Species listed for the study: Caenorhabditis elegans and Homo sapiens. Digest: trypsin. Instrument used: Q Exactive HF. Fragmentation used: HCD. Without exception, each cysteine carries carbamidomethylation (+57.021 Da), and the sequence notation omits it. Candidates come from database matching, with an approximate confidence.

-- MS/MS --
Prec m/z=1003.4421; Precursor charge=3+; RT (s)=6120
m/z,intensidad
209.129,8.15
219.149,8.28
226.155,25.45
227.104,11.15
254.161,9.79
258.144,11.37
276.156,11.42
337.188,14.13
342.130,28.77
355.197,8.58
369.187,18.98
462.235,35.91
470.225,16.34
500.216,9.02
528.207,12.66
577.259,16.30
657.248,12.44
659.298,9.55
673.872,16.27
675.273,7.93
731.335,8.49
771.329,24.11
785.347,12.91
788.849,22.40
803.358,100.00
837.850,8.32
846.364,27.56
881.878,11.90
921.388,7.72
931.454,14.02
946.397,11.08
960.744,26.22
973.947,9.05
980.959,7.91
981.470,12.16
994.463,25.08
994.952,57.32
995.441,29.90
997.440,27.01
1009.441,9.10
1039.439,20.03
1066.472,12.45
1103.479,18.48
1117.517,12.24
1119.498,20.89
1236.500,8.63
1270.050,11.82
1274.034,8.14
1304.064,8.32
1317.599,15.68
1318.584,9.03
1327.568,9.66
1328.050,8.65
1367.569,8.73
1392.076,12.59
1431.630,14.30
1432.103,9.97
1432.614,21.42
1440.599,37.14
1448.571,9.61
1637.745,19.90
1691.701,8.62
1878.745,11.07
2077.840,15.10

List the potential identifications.
KPEDWDEREYIDDAEDAKPEDWEK [very strong]

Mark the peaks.
  803.358 y6
  1440.599 y23^2
  462.235 y3
  342.130 internal-PED
  846.364 b13^2
  997.440 precursor-18^3
  960.744 y23^3
  226.155 b2
  771.329 b6
  788.849 b12^2
  1432.614 y12
  1119.498 y18^2
  1039.439 b17^2
  1103.479 b18^2
  470.225 b4
  577.259 y4
  1317.599 y11
  2077.840 b17
  1431.630 b23^2
  337.188 b3-18
  931.454 y7
  785.347 y6-18
  528.207 internal-PEDW
  1392.076 y22^2
  657.248 internal-PEDWE
  1117.517 y9
  881.878 b14^2
  1270.050 y20^2
  276.156 y2
  258.144 y2-18
  227.104 b4-17^2
  946.397 b15^2
  1432.103 y23-17^2
  1327.568 y21^2
  659.298 y11^2
  1691.701 b13
  355.197 b3
  731.335 b11^2
  837.850 b13-17^2
  209.129 b2-17
  1274.034 b21^2